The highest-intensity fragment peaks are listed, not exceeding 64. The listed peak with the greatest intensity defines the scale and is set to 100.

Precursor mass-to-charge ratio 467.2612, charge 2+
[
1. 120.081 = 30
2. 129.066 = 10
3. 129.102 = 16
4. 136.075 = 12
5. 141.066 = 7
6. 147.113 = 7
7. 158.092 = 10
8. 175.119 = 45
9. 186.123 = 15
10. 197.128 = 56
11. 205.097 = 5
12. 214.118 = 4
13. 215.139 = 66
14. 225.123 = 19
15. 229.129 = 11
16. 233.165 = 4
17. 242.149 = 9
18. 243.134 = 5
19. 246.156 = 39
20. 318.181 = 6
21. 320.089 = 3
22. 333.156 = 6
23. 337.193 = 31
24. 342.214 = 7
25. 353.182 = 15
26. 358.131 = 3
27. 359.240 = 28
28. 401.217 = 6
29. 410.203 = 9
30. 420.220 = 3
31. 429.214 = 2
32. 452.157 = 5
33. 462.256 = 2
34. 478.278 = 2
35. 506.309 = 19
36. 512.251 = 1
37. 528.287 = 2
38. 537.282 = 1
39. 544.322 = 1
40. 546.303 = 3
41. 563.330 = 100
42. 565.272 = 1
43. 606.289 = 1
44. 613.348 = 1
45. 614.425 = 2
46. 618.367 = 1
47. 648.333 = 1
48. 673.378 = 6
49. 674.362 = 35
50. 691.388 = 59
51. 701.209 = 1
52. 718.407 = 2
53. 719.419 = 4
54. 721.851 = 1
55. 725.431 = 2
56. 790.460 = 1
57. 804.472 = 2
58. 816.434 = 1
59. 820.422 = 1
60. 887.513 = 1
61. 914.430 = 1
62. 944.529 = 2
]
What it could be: {"ELQGFIAR": "high"}
Elemental formula: C42H68N12O12
Calculated mass: 932.5080 Da
Precursor mass error: -0.1 ppm
Intensity explained: 70%
Assignments: 175.119 (y1) | 246.156 (y2) | 359.240 (y3) | 506.309 (y4) | 563.330 (y5) | 691.388 (y6) | 804.472 (y7) | 243.134 (b2) | 158.092 (y1-NH3) | 229.129 (y2-NH3) | 342.214 (y3-NH3) | 546.303 (y5-NH3) | 674.362 (y6-NH3) | 225.123 (b2-H2O) | 353.182 (b3-H2O) | 410.203 (b4-H2O) | 215.139 (a2) | 205.097 (int GF) | 242.149 (int LQ) | 318.181 (int GFI) | 333.156 (int QGF) | 120.081 (imm(F))

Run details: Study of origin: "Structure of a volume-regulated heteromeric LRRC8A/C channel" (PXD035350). The study's record names Homo sapiens and Mus musculus. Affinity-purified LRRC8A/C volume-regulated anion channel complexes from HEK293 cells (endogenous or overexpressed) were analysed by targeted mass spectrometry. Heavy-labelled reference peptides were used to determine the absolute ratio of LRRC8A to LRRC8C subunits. The protein sample was treated with trypsin for digestion. What were the spectra measured on? Orbitrap Exploris 480.